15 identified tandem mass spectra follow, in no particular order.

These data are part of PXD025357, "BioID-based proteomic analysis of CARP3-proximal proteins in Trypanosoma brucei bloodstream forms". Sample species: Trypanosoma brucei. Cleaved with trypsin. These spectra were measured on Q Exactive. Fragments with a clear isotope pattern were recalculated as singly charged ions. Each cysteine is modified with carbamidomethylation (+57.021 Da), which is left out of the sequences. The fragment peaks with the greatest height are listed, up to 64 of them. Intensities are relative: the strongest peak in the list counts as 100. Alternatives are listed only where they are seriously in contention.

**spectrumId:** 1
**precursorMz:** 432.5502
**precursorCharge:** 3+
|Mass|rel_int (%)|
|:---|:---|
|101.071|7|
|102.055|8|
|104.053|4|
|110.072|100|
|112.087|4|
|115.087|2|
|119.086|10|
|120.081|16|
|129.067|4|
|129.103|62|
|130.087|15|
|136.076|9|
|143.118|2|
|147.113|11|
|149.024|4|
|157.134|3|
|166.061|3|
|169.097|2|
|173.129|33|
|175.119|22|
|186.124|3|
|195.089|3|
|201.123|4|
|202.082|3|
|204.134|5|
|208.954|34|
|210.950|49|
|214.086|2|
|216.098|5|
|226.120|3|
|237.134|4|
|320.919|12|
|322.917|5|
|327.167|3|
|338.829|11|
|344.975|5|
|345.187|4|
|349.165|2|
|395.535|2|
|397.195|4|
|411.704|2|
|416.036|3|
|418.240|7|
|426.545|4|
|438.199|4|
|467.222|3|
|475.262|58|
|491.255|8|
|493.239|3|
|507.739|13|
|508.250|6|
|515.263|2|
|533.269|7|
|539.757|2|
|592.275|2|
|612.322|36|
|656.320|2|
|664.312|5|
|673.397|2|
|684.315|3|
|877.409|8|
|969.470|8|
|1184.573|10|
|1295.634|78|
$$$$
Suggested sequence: (pyro)-QSKEEVHGSVGR 90%
What each peak is:
110.072  imm. H
1295.634  p
475.262  y5
612.322  y6
175.119  y1
102.055  imm. E
969.470  y9
418.240  y4
101.071  imm. Q
112.087  imm. R-NH3
438.199  b4-H2O
426.545  p-H2O^3+
684.315  b6
327.167  b3
656.320  a6

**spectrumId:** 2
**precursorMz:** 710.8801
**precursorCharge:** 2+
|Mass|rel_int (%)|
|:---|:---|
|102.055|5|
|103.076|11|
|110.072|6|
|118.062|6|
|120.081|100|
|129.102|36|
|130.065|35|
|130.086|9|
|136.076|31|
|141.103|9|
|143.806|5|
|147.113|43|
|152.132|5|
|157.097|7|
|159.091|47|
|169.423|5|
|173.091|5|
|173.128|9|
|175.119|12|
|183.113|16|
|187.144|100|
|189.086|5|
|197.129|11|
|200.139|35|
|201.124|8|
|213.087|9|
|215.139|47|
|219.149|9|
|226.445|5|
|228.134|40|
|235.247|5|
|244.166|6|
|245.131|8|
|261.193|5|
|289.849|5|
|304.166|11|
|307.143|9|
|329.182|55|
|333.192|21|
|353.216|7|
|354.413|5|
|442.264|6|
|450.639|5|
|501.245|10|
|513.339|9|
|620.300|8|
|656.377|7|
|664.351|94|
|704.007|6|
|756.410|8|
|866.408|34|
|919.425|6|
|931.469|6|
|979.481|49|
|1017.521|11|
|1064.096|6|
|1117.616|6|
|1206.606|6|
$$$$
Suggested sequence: TINILSDPFLCK 99%
What each peak is:
187.144  a2
120.081  imm. F
664.351  y5
329.182  b3
979.481  y8
215.139  b2
147.113  y1
228.134  IN internal
129.102  y1-H2O
200.139  IN-CO internal
866.408  y7
183.113  LS-H2O internal
197.129  b2-H2O
307.143  y2
173.128  LS-CO internal
130.086  y1-NH3
213.087  DP internal
201.124  LS internal
245.131  PF internal
442.264  b4
1206.606  y10

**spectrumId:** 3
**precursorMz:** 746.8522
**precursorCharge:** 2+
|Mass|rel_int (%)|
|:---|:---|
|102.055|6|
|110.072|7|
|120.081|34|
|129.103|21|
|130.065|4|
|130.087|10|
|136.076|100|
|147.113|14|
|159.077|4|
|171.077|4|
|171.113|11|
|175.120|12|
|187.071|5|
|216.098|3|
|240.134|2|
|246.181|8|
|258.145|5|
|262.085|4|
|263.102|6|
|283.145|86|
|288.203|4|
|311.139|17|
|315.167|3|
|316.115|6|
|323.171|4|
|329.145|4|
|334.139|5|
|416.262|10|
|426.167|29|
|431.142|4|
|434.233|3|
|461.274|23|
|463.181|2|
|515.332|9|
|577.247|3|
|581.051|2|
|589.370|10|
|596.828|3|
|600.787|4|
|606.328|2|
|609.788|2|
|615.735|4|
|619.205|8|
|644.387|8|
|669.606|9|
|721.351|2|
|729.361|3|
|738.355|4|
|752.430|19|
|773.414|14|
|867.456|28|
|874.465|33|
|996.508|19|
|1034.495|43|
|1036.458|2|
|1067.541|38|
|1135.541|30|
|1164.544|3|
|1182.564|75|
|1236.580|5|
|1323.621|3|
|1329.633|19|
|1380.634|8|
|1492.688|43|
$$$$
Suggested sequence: YFDAEDYKSQVK 99%
What each peak is:
136.076  imm. Y
283.145  a2
1182.564  y10
1492.688  p
1067.541  y9
120.081  imm. F
426.167  b3
867.456  y7
461.274  y4
129.103  y1-H2O
996.508  y8
1329.633  y11
752.430  y6
311.139  b2
147.113  y1
130.087  y1-NH3
589.370  y5
246.181  y2
316.115  DAE internal
102.055  imm. E
263.102  FD internal
187.071  DA internal
334.139  FDA internal
159.077  DA-CO internal
431.142  DAED internal
1164.544  y10-H2O
315.167  SQV internal
216.098  SQ internal
434.233  y7^2+
463.181  FDAE internal

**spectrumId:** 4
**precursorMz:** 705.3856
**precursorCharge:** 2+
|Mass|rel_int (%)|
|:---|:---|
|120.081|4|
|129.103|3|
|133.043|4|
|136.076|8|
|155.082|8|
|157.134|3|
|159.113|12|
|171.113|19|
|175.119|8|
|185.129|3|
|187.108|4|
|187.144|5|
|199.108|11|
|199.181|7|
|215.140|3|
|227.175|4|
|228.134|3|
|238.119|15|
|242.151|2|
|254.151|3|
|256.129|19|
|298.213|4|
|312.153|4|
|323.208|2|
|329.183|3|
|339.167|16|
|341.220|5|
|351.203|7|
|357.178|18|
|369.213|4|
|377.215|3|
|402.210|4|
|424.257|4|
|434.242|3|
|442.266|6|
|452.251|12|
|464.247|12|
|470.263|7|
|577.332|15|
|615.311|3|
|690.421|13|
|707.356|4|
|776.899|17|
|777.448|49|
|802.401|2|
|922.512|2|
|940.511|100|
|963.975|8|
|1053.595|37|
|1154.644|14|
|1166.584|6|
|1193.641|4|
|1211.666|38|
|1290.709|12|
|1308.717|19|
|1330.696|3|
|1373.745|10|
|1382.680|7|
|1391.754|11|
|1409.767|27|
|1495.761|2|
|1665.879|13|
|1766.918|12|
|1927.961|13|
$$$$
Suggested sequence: TPGTIYSLLSTTR 99%
What each peak is:
940.511  y8
777.448  y7
1211.666  y11
1053.595  y9
1409.767  p
256.129  b3
1308.717  y12
171.113  a2
357.178  b4
339.167  b4-H2O
238.119  b3-H2O
577.332  y5
1154.644  y10
690.421  y6
1290.709  y12-H2O
464.247  y4
452.251  b5-H2O
199.108  b2
136.076  imm. Y
175.119  y1
155.082  PG internal
199.181  LL-CO internal
470.263  b5
442.266  a5
187.144  TI-CO internal
369.213  PGTI internal
227.175  LL internal
377.215  y3
329.183  a4
215.140  TI internal
228.134  a3
615.311  b6-H2O

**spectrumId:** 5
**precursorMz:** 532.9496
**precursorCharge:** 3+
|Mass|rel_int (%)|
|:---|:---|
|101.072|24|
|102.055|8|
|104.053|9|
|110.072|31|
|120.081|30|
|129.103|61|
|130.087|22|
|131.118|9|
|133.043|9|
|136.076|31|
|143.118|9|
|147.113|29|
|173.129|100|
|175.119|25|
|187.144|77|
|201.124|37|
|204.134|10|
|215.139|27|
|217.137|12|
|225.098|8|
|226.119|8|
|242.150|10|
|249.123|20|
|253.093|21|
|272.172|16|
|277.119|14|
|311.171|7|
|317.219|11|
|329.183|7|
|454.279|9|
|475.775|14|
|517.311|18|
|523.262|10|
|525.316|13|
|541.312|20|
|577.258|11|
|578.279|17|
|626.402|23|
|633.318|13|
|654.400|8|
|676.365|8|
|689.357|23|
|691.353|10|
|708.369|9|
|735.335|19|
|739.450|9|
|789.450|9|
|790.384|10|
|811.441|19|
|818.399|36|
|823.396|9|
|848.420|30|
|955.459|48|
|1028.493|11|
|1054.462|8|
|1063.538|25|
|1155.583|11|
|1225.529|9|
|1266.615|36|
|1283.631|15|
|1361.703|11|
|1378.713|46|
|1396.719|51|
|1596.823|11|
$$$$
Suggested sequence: TVIQSLHEGDAGTLR 99%
What each peak is:
173.129  a2
1396.719  y13
955.459  y9
1378.713  y13-H2O
201.124  b2
818.399  y8
1266.615  y12-NH3
110.072  imm. H
175.119  y1
101.072  imm. Q
689.357  y7
517.311  y5
1283.631  y12
633.318  y12-H2O^2+
1155.583  y11
102.055  imm. E
311.171  IQS-H2O internal
329.183  IQS internal

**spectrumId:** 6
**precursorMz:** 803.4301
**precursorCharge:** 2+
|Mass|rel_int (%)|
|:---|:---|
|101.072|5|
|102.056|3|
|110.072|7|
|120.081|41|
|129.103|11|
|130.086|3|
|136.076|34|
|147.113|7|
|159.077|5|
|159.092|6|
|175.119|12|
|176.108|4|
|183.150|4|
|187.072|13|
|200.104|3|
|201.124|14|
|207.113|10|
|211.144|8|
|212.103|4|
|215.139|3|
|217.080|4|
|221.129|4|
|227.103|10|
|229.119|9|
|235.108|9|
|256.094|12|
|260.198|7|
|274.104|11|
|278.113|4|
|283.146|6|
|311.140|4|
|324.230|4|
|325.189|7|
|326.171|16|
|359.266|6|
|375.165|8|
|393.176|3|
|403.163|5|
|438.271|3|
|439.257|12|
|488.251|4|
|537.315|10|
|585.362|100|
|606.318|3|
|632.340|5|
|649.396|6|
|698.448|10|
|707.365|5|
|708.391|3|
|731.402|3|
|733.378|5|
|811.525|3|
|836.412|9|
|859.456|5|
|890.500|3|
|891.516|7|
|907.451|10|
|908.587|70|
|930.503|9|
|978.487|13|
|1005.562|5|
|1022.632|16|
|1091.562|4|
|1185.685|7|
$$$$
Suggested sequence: GESFYNPLIPEVLK 99%
What each peak is:
585.362  y5
908.587  y8
120.081  imm. F
136.076  imm. Y
326.171  PEV internal
1022.632  y9
201.124  EV-CO internal
187.072  b2
439.257  IPEV internal
256.094  b3-H2O
274.104  b3
129.103  y1-H2O
207.113  SF-CO internal
698.448  y6
227.103  PE internal
229.119  EV internal
235.108  SF internal
375.165  YNP internal
211.144  PL internal
1185.685  y10
325.189  NPL internal
147.113  y1
260.198  y2
359.266  y3
649.396  PLIPEV internal
283.146  FY-CO internal
159.077  a2
403.163  b4-H2O
278.113  YN internal
324.230  PLI internal
183.150  PL-CO internal
488.251  YNPL internal
217.080  ES internal
311.140  FY internal
212.103  NP internal
130.086  y1-NH3
438.271  NPLI internal
102.056  imm. E
811.525  y7

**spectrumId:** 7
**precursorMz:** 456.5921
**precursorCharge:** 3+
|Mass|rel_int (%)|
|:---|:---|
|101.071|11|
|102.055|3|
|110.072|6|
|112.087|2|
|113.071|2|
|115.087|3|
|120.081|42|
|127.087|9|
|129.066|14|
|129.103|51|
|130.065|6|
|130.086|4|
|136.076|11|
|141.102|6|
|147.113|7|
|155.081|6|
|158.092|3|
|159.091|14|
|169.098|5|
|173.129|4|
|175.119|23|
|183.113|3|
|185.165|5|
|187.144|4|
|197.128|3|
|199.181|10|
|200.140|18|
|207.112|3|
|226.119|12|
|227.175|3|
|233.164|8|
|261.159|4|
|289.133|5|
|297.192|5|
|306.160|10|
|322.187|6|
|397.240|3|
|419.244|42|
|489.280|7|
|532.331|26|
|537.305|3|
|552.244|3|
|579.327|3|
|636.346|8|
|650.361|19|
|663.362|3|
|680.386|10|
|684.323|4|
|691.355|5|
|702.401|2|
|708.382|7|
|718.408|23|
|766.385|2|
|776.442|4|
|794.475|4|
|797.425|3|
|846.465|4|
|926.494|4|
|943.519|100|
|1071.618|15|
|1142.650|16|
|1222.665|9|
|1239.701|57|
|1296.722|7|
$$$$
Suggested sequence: AGPAKPQWIIMR 99%
What each peak is:
943.519  y7
1239.701  y10
419.244  y3
532.331  y4
175.119  y1
718.408  y5
650.361  b7
200.140  AK internal
1142.650  y9
1071.618  y8
159.091  imm. W
129.066  b2
226.119  b3
101.071  a2
306.160  y2
199.181  II-CO internal
127.087  GP-CO internal
1296.722  y11
708.382  PAKPQW internal
155.081  GP internal
141.102  PA-CO internal
297.192  PAK internal
289.133  y2-NH3
169.098  PA internal
926.494  y7-NH3
846.465  y6
158.092  y1-NH3
227.175  II internal
112.087  imm. R-NH3

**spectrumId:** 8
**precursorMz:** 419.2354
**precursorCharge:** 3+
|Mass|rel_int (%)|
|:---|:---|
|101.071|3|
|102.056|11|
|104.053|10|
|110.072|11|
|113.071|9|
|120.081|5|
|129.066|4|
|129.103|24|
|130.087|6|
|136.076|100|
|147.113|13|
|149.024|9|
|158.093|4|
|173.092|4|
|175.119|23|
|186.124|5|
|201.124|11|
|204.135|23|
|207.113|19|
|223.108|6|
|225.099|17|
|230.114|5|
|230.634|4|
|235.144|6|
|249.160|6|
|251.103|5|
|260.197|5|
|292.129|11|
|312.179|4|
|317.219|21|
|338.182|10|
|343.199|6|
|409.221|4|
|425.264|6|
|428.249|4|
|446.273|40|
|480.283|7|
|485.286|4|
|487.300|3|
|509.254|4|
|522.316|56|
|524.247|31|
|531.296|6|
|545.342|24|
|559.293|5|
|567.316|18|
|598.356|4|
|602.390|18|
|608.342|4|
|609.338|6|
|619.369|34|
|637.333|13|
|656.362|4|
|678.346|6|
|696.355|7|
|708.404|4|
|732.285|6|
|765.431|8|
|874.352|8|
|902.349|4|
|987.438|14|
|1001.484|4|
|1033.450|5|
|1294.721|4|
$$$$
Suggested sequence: SHLADIPPIHR 99%
What each peak is:
522.316  y4
619.369  y5
524.247  b5
175.119  y1
225.099  b2
637.333  b6
110.072  imm. H
338.182  b3
609.338  a6
425.264  y3
312.179  y2
409.221  b4
158.093  y1-NH3

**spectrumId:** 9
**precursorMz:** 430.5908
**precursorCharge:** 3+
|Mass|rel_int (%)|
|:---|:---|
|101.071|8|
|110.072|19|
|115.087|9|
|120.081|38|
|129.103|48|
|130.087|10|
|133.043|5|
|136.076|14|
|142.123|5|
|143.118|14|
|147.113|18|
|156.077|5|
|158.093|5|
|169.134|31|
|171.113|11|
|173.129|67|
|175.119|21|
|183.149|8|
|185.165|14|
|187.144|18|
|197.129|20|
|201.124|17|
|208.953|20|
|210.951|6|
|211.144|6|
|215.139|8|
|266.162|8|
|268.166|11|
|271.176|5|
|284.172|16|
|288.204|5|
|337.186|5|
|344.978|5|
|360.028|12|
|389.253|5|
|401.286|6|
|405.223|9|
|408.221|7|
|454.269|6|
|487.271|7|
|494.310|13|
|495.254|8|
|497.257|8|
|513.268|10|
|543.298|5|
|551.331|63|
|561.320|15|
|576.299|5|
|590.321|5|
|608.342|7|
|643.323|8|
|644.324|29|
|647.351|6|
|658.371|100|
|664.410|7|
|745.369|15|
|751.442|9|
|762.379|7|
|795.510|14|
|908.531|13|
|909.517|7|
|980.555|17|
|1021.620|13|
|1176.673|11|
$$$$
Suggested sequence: IPVASASIGPLHK 99%
What each peak is:
551.331  y5
129.103  y1-H2O
110.072  imm. H
147.113  y1
980.555  y10
284.172  y2
494.310  y4
1176.673  y12
268.166  PVA internal
513.268  PVASAS internal
130.087  y1-NH3
405.223  GPLH internal
751.442  y7
266.162  y2-H2O
183.149  a2
664.410  y6
608.342  b7-H2O
909.517  y9
211.144  b2

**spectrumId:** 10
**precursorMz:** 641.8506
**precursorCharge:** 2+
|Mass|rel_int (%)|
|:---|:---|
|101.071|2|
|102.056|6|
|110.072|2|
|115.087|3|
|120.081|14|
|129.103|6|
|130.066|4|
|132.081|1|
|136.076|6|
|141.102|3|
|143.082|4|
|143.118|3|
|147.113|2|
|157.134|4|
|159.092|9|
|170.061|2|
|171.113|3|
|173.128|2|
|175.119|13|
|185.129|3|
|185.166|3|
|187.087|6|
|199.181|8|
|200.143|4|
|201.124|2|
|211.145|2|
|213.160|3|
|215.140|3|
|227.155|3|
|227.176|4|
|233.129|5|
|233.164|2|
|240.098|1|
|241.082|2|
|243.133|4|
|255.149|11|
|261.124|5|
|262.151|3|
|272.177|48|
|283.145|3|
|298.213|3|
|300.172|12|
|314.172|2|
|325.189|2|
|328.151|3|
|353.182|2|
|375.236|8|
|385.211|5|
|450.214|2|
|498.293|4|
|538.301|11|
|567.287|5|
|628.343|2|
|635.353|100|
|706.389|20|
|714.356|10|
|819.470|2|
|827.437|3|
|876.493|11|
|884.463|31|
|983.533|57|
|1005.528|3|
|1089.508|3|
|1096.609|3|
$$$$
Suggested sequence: WIVGLFTGFSR 99%
What each peak is:
983.533  y9
272.177  a2
884.463  y8
120.081  imm. F
175.119  y1
300.172  b2
714.356  y6
159.092  imm. W
567.287  y5
1096.609  y10
171.113  GL internal
262.151  y2
185.166  IV-CO internal
827.437  y7
143.118  GL-CO internal
213.160  IV internal

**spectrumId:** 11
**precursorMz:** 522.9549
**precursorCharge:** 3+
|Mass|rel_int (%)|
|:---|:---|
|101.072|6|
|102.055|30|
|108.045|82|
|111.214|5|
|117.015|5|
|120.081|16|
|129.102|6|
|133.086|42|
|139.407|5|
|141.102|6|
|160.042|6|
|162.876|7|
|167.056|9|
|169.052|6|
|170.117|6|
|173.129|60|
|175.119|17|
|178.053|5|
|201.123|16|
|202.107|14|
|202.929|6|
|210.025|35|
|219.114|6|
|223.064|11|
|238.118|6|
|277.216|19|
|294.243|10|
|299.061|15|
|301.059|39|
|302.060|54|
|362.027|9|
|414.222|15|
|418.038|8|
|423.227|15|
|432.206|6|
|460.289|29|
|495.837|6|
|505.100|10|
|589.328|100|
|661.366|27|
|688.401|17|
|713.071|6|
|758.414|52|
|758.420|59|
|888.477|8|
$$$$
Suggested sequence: TVFAFLEAVESVVR 90%
What each peak is:
589.328  y5
173.129  a2
102.055  imm. E
460.289  y4
661.366  b6-H2O
688.401  y6
175.119  y1
120.081  imm. F
201.123  b2
888.477  y8

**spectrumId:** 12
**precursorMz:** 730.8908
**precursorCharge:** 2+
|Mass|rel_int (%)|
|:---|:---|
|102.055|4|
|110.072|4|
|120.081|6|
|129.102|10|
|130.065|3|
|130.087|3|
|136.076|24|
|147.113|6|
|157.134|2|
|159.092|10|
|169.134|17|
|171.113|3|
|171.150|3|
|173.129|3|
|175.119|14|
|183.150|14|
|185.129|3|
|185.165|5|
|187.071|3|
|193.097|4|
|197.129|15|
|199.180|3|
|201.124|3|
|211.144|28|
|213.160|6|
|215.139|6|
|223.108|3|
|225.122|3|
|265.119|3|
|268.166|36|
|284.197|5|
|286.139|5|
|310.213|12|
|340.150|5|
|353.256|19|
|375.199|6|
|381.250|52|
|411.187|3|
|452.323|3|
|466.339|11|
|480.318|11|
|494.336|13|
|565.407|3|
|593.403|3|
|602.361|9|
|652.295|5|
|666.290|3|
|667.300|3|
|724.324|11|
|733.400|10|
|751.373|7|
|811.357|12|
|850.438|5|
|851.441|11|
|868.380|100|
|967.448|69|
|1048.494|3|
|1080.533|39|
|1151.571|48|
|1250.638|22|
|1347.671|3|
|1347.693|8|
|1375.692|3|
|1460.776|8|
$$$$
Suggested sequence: LPVALVGSGYEAER 99%
What each peak is:
868.380  y8
967.448  y9
381.250  b4
1151.571  y11
1080.533  y10
268.166  PVA internal
211.144  b2
136.076  imm. Y
1250.638  y12
353.256  a4
169.134  PV-CO internal
197.129  PV internal
175.119  y1
183.150  a2
494.336  b5
811.357  y7
310.213  b3
466.339  a5
480.318  PVALV internal
724.324  y6
1347.693  y13
1460.776  p
375.199  y3
213.160  LV internal
185.165  LV-CO internal
284.197  VAL internal
102.055  imm. E
667.300  y5
593.403  b6
171.113  VA internal
565.407  a6
185.129  AL internal
157.134  AL-CO internal

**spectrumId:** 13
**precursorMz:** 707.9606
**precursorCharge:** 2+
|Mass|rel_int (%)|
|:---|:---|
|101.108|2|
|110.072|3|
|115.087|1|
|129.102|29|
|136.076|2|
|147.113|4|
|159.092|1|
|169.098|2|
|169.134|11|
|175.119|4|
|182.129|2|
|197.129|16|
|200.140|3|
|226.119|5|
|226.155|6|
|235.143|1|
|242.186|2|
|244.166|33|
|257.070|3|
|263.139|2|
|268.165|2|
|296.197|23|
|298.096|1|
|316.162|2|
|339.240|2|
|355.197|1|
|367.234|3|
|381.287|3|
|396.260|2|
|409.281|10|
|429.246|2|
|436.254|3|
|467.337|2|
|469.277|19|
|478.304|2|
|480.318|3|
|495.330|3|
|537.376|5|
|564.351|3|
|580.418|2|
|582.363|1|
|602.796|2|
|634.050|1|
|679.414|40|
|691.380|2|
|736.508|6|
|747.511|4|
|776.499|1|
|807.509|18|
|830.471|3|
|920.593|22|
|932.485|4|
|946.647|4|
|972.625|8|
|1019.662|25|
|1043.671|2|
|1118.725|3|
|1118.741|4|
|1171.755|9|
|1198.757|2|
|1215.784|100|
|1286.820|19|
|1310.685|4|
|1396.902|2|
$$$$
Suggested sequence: KAPVVLKPLPQPK 99%
What each peak is:
1215.784  y11
679.414  y6
244.166  y2
129.102  y1-H2O
1019.662  y9
296.197  b6-NH3^2+
920.593  y8
1286.820  y12
469.277  y4
807.509  y7
197.129  PV internal
169.134  PV-CO internal
409.281  PVVL internal
1171.755  b11
736.508  b7
226.155  y2-H2O
537.376  PVVLK internal
226.119  PQ internal
946.647  b9
147.113  y1
200.140  b2
367.234  APVV internal
1118.725  y10
495.330  b5
436.254  PLPQ internal
242.186  LK internal
268.165  APV internal
396.260  b4
169.098  AP internal
467.337  a5
1198.757  y11-NH3
182.129  b2-H2O
101.108  a1
478.304  b5-NH3
339.240  LKP internal
355.197  y3-NH3
582.363  y5

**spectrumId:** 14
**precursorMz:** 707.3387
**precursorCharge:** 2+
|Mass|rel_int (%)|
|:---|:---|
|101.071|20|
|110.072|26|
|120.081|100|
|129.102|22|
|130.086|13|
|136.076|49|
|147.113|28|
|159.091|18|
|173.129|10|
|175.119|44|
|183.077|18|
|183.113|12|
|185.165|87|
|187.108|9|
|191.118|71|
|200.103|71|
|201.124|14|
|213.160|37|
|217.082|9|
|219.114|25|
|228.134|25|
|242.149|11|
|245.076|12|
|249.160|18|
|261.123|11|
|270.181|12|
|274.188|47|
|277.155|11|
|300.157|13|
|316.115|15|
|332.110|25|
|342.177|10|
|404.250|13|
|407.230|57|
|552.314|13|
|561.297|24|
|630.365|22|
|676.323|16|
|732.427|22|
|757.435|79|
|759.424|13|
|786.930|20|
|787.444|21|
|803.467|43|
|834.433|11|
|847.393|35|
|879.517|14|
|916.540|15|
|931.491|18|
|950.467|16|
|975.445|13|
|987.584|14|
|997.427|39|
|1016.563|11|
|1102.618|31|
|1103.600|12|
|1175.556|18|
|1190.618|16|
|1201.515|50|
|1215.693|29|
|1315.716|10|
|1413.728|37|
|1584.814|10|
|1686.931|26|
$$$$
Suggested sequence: LVGFSDDCIPYK 90%
What each peak is:
120.081  imm. F
185.165  a2
407.230  y3
1201.515  y10
136.076  imm. Y
997.427  y8
213.160  b2
147.113  y1
129.102  y1-H2O
130.086  y1-NH3
270.181  b3

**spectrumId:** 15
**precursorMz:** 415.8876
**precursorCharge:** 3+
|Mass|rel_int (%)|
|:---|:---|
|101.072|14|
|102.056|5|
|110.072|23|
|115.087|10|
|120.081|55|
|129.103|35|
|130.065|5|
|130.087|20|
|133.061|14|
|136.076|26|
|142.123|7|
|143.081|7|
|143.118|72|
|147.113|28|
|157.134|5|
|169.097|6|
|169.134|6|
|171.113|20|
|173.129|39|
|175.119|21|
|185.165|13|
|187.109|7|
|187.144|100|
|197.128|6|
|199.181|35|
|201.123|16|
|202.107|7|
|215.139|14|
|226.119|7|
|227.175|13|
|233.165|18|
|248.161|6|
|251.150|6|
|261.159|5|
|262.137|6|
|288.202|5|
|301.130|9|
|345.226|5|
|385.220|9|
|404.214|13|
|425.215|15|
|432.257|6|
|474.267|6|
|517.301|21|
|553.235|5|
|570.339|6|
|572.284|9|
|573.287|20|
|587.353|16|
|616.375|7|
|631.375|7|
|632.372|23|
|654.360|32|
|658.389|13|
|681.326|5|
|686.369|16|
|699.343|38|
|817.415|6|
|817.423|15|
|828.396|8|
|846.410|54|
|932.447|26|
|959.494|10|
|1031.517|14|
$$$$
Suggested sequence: TIVDYHLAADK 99%
What each peak is:
187.144  a2
129.103  y1-H2O
654.360  y6
147.113  y1
136.076  imm. Y
932.447  y8
110.072  imm. H
517.301  y5
130.087  y1-NH3
817.423  y7
215.139  b2
1031.517  y9
404.214  y4
262.137  y2
197.128  b2-H2O